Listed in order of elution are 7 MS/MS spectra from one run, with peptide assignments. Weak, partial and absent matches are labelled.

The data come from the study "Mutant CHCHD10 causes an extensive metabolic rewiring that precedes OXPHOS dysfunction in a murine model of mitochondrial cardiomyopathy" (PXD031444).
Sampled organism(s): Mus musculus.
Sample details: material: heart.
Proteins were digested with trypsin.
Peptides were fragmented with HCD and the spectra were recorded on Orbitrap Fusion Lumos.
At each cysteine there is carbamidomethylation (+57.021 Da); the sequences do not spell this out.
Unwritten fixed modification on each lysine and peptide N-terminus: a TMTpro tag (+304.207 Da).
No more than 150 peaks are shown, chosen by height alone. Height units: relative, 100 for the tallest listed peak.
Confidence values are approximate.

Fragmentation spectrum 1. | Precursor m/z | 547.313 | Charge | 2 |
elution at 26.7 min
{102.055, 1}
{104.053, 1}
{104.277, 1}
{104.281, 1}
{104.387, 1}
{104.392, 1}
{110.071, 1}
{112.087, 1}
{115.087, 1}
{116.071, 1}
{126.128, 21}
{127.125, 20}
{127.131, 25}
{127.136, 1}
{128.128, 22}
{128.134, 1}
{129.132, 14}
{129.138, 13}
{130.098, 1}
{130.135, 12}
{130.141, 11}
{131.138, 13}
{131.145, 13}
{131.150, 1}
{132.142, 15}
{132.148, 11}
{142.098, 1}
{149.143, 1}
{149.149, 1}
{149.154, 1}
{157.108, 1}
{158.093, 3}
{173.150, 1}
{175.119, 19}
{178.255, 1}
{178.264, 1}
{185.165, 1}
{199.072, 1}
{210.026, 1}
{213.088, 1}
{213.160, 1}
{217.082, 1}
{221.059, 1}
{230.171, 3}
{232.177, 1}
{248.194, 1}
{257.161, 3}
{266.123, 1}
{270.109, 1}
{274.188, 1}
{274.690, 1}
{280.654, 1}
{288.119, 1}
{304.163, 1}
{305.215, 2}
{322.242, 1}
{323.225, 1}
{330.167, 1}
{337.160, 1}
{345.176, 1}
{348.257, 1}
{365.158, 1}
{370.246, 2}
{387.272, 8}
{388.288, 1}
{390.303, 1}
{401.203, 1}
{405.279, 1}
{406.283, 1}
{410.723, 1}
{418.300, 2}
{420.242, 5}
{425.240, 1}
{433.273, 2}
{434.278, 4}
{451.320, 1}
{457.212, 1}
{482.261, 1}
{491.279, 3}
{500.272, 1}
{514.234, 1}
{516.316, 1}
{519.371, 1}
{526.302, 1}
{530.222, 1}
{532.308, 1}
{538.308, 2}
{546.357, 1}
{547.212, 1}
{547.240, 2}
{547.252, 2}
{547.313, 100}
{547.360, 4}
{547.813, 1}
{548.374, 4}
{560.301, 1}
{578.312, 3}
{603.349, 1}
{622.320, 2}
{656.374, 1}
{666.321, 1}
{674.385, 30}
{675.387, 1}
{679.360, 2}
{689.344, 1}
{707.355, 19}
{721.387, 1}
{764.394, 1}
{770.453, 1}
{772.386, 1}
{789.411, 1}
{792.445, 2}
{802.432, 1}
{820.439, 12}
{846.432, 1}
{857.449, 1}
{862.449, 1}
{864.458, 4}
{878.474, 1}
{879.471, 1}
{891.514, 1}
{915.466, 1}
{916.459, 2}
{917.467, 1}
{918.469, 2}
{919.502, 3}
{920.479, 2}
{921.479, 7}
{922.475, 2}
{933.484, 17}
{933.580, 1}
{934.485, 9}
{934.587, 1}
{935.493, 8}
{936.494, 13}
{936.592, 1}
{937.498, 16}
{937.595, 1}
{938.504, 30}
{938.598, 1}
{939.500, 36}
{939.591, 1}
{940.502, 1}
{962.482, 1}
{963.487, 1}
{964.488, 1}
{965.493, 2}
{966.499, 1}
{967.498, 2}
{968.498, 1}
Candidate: DASELVR
Certainty: 0.99
Fragment assignments:
Imm-E 102.055
Imm-R-NH3 112.087
tag reporter 126.128
tag reporter 127.125
tag reporter 127.131
tag reporter 127.136
tag reporter 128.128
tag reporter 128.134
tag reporter 129.132
tag reporter 129.138
tag reporter 130.135
tag reporter 130.141
tag reporter 131.138
tag reporter 131.145
tag reporter 131.150
tag reporter 132.142
tag reporter 132.148
y1-H2O 157.108
y1-NH3 158.093
y1 175.119
y2-NH3 257.161
int(ASE-H2O) 270.109
y2 274.188
int(ASE) 288.119
intact tag 305.215
int(SEL) 330.167
y3-NH3 370.246
y3 387.272
int(ASEL) 401.203
b1 420.242
b2 491.279
y4 516.316
prec-H2O++ 538.308
prec++ 547.313
prec++ isotope 547.813
b3-H2O 560.301
b3 578.312
y5 603.349
y6-H2O 656.374
y6 674.385
y6 isotope 675.387
a4 679.360
b4-H2O 689.344
b4 707.355
a5 792.445
b5-H2O 802.432
b5 820.439
a6 891.514
b6 919.502

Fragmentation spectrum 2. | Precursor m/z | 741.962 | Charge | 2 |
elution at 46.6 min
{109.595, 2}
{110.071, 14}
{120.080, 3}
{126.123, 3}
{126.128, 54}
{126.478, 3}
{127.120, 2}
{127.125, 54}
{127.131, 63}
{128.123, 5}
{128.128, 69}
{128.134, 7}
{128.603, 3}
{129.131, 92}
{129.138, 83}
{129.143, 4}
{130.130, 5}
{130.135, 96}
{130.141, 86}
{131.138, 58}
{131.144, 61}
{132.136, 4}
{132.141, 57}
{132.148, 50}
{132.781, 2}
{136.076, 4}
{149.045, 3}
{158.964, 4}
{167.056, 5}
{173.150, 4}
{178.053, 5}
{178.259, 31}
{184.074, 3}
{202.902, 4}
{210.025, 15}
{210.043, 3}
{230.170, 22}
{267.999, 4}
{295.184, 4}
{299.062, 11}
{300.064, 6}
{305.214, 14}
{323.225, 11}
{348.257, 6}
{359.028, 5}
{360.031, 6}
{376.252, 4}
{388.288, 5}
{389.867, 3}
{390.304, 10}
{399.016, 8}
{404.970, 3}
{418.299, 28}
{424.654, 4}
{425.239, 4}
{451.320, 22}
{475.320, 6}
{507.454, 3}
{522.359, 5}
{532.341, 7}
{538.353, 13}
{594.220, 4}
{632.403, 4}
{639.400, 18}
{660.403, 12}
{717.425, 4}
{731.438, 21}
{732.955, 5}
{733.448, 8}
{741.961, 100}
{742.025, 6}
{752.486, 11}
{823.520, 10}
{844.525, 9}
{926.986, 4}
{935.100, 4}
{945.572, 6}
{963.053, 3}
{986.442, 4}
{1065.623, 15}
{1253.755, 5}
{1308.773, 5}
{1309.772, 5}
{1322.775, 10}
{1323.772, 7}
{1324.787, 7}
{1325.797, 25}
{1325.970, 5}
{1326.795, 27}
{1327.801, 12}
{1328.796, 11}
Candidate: INQALTSK
Certainty: 0.99
Fragment assignments:
tag reporter 126.123
tag reporter 126.128
tag reporter 127.120
tag reporter 127.125
tag reporter 127.131
tag reporter 128.123
tag reporter 128.128
tag reporter 128.134
tag reporter 129.131
tag reporter 129.138
tag reporter 129.143
tag reporter 130.130
tag reporter 130.135
tag reporter 130.141
tag reporter 131.138
tag reporter 131.144
tag reporter 132.136
tag reporter 132.141
tag reporter 132.148
intact tag 305.214
a1 390.304
b1 418.299
y1 451.320
b2 532.341
y2 538.353
a3 632.403
y3 639.400
b3 660.403
b4 731.438
prec-H2O++ 732.955
prec-NH3++ 733.448
prec++ 741.961
y4 752.486
y5 823.520
b5 844.525
b6 945.572
y7 1065.623

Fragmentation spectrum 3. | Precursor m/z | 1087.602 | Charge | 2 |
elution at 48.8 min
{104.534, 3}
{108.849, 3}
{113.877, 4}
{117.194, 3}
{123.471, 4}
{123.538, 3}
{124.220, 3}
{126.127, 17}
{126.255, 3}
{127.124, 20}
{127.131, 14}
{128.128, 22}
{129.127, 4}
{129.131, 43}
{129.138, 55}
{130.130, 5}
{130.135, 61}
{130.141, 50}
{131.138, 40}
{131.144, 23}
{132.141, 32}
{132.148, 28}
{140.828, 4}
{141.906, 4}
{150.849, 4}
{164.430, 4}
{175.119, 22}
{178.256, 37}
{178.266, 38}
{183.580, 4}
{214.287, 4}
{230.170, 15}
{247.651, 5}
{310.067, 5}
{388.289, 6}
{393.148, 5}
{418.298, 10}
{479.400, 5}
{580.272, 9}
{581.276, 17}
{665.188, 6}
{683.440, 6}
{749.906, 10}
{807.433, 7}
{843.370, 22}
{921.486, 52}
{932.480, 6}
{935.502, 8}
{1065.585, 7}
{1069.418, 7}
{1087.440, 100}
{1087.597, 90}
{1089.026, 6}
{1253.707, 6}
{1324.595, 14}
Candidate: IKGCADNMTLTVSR
Certainty: 0.90
Fragment assignments:
tag reporter 126.127
tag reporter 127.124
tag reporter 127.131
tag reporter 128.128
tag reporter 129.127
tag reporter 129.131
tag reporter 129.138
tag reporter 130.130
tag reporter 130.135
tag reporter 130.141
tag reporter 131.138
tag reporter 131.144
tag reporter 132.141
tag reporter 132.148
y1 175.119
b1 418.298
b8++ 749.906
y7 807.433
y8 921.486
prec++ 1087.597
b6 1253.707
y12 1324.595

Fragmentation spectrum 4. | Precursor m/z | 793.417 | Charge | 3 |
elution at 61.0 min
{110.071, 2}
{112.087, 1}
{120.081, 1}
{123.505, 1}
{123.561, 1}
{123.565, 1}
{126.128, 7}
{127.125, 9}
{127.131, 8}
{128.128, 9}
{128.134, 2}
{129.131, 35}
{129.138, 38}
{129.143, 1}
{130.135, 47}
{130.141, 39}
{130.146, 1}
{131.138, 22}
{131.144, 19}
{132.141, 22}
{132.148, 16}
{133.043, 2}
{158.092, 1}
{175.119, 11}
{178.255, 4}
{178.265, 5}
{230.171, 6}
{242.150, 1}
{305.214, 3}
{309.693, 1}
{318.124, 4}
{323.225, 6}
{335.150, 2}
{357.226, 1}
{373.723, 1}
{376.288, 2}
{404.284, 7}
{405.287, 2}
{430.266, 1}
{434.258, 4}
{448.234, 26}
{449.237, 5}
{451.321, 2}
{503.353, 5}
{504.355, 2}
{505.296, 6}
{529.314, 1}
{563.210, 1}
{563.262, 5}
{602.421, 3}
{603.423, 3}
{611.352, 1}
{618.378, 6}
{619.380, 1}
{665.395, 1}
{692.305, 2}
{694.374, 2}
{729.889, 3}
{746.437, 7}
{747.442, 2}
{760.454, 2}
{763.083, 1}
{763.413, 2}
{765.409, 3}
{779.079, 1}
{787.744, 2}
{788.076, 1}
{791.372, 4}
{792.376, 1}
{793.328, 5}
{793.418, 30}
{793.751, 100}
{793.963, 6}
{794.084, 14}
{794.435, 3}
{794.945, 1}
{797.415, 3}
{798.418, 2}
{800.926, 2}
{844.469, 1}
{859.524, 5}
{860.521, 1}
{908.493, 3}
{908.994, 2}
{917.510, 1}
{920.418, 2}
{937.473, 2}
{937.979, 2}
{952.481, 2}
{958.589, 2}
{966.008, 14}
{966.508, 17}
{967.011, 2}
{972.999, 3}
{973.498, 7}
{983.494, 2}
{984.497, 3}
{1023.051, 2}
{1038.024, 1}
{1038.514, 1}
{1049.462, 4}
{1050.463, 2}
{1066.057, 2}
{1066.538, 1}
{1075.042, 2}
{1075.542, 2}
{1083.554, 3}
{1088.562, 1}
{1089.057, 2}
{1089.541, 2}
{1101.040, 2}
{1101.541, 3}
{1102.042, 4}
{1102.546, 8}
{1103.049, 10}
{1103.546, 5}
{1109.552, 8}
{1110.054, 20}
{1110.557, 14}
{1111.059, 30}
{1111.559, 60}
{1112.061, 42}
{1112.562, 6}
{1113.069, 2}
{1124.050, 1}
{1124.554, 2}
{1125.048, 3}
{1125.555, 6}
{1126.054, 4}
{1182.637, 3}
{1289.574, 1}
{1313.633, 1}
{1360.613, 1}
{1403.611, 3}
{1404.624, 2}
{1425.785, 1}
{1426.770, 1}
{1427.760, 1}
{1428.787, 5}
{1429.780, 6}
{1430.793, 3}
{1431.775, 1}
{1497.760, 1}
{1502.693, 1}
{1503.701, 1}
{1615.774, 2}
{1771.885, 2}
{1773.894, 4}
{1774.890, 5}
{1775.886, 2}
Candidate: EAIQLVNTREEVEDLCR
Certainty: 0.99
Fragment assignments:
Imm-R-NH3 112.087
tag reporter 126.128
tag reporter 127.125
tag reporter 127.131
tag reporter 128.128
tag reporter 128.134
tag reporter 129.131
tag reporter 129.138
tag reporter 129.143
tag reporter 130.135
tag reporter 130.141
tag reporter 130.146
tag reporter 131.138
tag reporter 131.144
tag reporter 132.141
tag reporter 132.148
Imm-C(cam) 133.043
y1-NH3 158.092
y1 175.119
intact tag 305.214
y2-NH3 318.124
y2 335.150
b1 434.258
y3 448.234
y3 isotope 449.237
b2 505.296
y4 563.262
b3 618.378
b3 isotope 619.380
b9++ 665.395
y5 692.305
b4 746.437
b4 isotope 747.442
prec-NH3+++ 787.744
prec-NH3+++ isotope 788.076
y6 791.372
y6 isotope 792.376
prec+++ 793.418
b5 859.524
b5 isotope 860.521
b13++ 908.493
b13++ isotope 908.994
y7 920.418
y15++ 937.473
y15++ isotope 937.979
b6 958.589
b14++ 966.008
b14++ isotope 966.508
b14++ 2nd isotope 967.011
y16++ 972.999
y8 1049.462
y8 isotope 1050.463
y10-NH3 1289.574
y12-NH3 1502.693
y12-NH3 isotope 1503.701
y13-NH3 1615.774

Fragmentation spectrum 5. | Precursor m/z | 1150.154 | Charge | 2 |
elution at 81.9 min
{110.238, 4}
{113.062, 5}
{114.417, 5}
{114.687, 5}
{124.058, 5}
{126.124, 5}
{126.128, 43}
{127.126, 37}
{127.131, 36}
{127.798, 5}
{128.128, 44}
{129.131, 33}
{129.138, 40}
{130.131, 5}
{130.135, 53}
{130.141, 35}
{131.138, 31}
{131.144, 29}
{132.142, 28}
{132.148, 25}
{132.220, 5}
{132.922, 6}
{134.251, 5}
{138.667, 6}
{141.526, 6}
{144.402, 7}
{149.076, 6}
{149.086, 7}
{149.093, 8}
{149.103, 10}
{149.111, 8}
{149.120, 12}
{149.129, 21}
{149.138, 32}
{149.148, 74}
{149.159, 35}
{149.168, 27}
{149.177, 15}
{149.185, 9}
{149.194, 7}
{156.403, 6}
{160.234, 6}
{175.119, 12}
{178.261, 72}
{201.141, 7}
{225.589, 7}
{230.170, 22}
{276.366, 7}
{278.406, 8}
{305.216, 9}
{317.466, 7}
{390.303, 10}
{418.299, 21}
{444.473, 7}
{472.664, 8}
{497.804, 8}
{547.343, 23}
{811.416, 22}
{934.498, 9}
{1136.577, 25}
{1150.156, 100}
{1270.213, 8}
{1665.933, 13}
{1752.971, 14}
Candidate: LESPKPVESFASMLR
Certainty: 0.90
Fragment assignments:
tag reporter 126.124
tag reporter 126.128
tag reporter 127.126
tag reporter 127.131
tag reporter 128.128
tag reporter 129.131
tag reporter 129.138
tag reporter 130.131
tag reporter 130.135
tag reporter 130.141
tag reporter 131.138
tag reporter 131.144
tag reporter 132.142
tag reporter 132.148
y1 175.119
intact tag 305.216
a1 390.303
b1 418.299
b2 547.343
y7 811.416
y10 1136.577
prec++ 1150.156
y12 1665.933
y13 1752.971

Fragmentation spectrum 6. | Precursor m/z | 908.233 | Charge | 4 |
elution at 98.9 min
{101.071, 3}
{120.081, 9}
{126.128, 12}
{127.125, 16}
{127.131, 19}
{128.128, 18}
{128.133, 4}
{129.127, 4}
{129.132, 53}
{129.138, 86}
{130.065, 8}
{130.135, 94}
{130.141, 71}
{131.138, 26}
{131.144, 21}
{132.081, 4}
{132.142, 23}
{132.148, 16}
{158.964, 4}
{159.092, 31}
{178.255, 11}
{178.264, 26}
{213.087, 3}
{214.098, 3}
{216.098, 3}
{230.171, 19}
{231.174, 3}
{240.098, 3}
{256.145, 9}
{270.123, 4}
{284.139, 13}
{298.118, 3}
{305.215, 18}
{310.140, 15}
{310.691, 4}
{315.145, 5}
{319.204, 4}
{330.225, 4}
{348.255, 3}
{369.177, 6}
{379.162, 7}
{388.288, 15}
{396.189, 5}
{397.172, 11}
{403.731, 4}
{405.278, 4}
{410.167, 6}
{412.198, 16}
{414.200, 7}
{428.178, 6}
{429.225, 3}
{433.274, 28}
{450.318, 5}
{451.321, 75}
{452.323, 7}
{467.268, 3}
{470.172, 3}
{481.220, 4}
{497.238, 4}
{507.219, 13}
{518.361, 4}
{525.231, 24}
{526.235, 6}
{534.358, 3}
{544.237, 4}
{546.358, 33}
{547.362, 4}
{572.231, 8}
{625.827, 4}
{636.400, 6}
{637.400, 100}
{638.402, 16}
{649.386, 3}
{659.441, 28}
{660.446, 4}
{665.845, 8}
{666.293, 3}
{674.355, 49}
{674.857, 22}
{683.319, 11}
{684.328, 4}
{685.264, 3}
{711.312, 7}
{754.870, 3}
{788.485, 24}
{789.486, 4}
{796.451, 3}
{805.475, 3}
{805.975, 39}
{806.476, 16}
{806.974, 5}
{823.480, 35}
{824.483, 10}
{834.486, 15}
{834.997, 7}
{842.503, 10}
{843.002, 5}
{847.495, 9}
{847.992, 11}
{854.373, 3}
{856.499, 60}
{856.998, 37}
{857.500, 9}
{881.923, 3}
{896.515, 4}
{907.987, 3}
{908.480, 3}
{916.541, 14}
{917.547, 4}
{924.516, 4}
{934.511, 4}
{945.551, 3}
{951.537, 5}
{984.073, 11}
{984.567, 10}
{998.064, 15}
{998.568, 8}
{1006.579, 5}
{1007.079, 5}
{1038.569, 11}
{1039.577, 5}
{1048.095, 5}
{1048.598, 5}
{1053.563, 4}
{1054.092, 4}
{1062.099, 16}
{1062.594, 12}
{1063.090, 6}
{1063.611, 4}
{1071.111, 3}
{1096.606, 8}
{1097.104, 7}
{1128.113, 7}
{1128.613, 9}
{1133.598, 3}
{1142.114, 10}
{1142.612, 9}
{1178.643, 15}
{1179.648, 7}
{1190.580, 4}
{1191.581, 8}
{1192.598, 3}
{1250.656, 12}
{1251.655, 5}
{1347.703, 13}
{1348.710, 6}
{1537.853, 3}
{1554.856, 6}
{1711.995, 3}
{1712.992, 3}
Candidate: QLLEQFDKTPWQCPPDSQWWK
Certainty: 0.99
Fragment assignments:
Imm-Q 101.071
Imm-F 120.081
tag reporter 126.128
tag reporter 127.125
tag reporter 127.131
tag reporter 128.128
tag reporter 128.133
tag reporter 129.127
tag reporter 129.132
tag reporter 129.138
tag reporter 130.135
tag reporter 130.141
tag reporter 131.138
tag reporter 131.144
tag reporter 132.142
tag reporter 132.148
Imm-W 159.092
int(PD) 213.087
int(SQ) 216.098
int(PW-CO) 256.145
int(PW) 284.139
intact tag 305.215
int(PPD) 310.140
y2-NH3++ 310.691
int(WQ) 315.145
y2++ 319.204
int(PPDS) 397.172
y3-NH3++ 403.731
a1 405.278
int(PWQ) 412.198
int(PDSQ) 428.178
b1 433.274
y1 451.321
y1 isotope 452.323
int(CPPD) 470.172
a2 518.361
int(PPDSQ) 525.231
int(PPDSQ) isotope 526.235
int(KT) 534.358
b2 546.358
b2 isotope 547.362
int(PWQC) 572.231
y7++ 625.827
y2 637.400
y2 isotope 638.402
int(DKT) 649.386
b3 659.441
b3 isotope 660.446
y8-NH3++ 665.845
y8++ 674.355
y8++ isotope 674.857
int(PPDSQW) 711.312
b4 788.485
b4 isotope 789.486
int(FDKT) 796.451
b8++ 805.975
b8++ isotope 806.476
b8++ 2nd isotope 806.974
y3 823.480
y3 isotope 824.483
b9-H2O++ 847.495
b9-NH3++ 847.992
b9++ 856.499
b9++ isotope 856.998
b9++ 2nd isotope 857.500
b10-NH3++ 896.515
b5 916.541
b5 isotope 917.547
y4-NH3 934.511
y4 951.537
b11++ 998.064
b11++ isotope 998.568
y5 1038.569
y5 isotope 1039.577
b12++ 1062.099
b12++ isotope 1062.594
b12++ 2nd isotope 1063.090
b6 1063.611
b13-NH3++ 1133.598
b13++ 1142.114
b13++ isotope 1142.612
b7 1178.643
b7 isotope 1179.648
y7 1250.656
y7 isotope 1251.655
y8 1347.703
y8 isotope 1348.710
b9 1711.995
b9 isotope 1712.992

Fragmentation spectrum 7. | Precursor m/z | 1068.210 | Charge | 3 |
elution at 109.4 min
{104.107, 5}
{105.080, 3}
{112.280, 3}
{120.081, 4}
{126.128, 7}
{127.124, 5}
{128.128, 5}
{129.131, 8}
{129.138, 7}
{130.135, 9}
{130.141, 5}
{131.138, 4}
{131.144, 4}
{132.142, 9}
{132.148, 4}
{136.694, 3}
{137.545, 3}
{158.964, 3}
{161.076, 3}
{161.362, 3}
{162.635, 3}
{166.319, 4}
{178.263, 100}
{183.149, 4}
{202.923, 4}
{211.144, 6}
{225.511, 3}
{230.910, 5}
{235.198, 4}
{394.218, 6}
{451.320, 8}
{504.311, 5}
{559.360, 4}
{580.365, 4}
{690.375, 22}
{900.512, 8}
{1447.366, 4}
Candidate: AAGADPLVENFEPLYDLDDSWEK
Certainty: 0.60
Fragment assignments:
Imm-F 120.081
tag reporter 126.128
tag reporter 127.124
tag reporter 128.128
tag reporter 129.131
tag reporter 129.138
tag reporter 130.135
tag reporter 130.141
tag reporter 131.138
tag reporter 131.144
tag reporter 132.142
tag reporter 132.148
y1 451.320
b3 504.311
y2 580.365
b5 690.375
b7 900.512